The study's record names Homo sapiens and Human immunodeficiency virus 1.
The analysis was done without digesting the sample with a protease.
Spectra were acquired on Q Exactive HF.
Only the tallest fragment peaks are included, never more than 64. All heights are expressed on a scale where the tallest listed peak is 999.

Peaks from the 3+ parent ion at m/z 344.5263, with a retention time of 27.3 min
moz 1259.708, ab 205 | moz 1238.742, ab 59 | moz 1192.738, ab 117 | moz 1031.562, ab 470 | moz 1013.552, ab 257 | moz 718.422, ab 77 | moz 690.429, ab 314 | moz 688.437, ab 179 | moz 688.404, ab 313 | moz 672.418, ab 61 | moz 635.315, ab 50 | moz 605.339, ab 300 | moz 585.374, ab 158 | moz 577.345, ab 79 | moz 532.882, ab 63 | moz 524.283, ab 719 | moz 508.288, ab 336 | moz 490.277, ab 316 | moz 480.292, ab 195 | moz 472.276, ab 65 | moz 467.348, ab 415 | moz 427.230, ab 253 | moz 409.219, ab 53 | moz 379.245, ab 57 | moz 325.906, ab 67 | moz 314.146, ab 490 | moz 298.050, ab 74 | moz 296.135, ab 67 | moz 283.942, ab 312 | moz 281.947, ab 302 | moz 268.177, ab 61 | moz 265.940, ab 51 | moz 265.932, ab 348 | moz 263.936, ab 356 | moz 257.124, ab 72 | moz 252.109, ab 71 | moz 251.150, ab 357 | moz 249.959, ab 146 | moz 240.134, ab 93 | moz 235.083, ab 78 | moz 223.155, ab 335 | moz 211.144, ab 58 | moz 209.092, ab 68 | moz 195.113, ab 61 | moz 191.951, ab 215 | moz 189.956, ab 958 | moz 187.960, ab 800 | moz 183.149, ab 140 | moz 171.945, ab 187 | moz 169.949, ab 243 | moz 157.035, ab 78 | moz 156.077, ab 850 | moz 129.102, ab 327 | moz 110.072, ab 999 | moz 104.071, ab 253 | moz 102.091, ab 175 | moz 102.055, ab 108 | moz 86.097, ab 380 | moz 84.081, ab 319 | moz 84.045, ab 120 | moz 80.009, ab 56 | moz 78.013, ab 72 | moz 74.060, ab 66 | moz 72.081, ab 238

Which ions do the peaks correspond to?
156.077: y1+
257.124: y2+
314.146: y3+
427.230: y4+
524.283: y5+
251.150: b2+
379.245: b3+
508.288: b4+
605.339: b5+
718.422: b6+
296.135: y3-H2O+
409.219: y4-H2O+
635.315: y6-H2O+
490.277: b4-H2O+
223.155: a2+
480.292: a4+
577.345: a5+
690.429: a6+
1031.562: prec+
74.060: Imm-T
84.045: Imm-E-H2O
84.081: Imm-K-NH3
86.097: Imm-L/I
102.055: Imm-E
110.072: Imm-H

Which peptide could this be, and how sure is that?
HIKEPLGTH (confidence 0.99)